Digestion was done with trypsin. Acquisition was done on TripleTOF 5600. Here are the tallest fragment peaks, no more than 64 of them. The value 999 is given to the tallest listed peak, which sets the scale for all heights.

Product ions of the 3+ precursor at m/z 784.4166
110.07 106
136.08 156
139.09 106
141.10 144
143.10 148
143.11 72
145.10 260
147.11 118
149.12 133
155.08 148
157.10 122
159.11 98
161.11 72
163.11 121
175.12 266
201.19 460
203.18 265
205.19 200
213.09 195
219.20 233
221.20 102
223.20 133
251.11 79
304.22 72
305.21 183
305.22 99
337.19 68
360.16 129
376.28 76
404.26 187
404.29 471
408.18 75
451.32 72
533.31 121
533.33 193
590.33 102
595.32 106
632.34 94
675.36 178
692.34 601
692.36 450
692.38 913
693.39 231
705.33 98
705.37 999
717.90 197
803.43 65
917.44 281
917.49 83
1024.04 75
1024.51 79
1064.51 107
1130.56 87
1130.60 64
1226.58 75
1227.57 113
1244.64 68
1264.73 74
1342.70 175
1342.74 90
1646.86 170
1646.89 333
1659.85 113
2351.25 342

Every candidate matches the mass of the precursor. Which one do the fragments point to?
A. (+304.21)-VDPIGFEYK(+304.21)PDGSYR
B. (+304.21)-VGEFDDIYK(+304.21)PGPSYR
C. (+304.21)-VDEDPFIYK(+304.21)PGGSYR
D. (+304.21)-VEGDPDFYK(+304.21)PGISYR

D fits best.

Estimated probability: 99%
Fragment annotation: 705.37 (b4); 692.38 (y6); 404.29 (b1); 2351.25 (p); 1646.89 (y11); 917.44 (b6); 717.90 (y9²⁺); 533.33 (b2); 305.21 (tag ion); 675.36 (y6-NH3); 136.08 (immonium Y); 360.16 (int(PDF)); 1227.57 (b8); 1659.85 (b9); 1064.51 (b7); 595.32 (y5); 376.28 (a1); 408.18 (y3-NH3)